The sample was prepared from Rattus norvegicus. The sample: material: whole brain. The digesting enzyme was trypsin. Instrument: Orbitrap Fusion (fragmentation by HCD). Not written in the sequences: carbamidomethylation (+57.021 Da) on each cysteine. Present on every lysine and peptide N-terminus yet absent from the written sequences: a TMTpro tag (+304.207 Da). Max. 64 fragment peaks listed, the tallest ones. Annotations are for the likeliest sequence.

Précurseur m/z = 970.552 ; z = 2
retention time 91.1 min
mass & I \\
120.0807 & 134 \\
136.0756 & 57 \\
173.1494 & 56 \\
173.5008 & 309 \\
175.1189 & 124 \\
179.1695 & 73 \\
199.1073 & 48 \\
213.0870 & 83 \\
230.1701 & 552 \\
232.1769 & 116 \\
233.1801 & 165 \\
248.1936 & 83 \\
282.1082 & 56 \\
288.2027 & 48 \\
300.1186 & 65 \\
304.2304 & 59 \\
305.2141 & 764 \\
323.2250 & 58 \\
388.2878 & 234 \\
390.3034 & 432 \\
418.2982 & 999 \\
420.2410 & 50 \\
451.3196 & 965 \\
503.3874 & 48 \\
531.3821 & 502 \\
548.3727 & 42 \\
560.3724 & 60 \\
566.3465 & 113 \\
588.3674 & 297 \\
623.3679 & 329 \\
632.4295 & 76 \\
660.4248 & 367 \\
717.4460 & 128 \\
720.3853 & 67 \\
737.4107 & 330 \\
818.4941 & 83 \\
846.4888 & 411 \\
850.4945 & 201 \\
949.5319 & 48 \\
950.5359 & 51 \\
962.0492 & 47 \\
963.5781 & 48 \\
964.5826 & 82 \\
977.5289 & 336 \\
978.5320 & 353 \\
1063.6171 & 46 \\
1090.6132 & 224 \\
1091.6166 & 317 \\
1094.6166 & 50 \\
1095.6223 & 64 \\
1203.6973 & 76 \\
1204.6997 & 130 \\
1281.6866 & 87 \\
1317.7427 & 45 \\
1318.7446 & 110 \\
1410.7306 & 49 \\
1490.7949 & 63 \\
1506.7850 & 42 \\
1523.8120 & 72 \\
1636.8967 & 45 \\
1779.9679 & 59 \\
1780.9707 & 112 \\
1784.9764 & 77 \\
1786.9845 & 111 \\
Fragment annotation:
b1 418.2982
y1 451.3196
cleaved tag 305.2141
b2 531.3821
a1 390.3034
b5 846.4888
b3 660.4248
b6 iso1 978.5320
b6 977.5289
y4 737.4107
y3 623.3679
b7 1090.6132
y5 850.4945
b4 717.4460
y2 566.3465
a5 818.4941
b8 1203.6973
a3 632.4295
y4-17 720.3853
y7 iso1 1095.6223
a6 iso1 950.5359
y7 1094.6166
a6 949.5319
a2 503.3874
y6 963.5781
p-17^2 962.0492
b9 1317.7427
Best match: LLEGEMLLNGDK - 99%
Calculated mass: 1939.0945 Da; Share of listed intensity explained: 63%; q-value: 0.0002; Species: Rattus norvegicus; Residues whose order the peaks leave open: none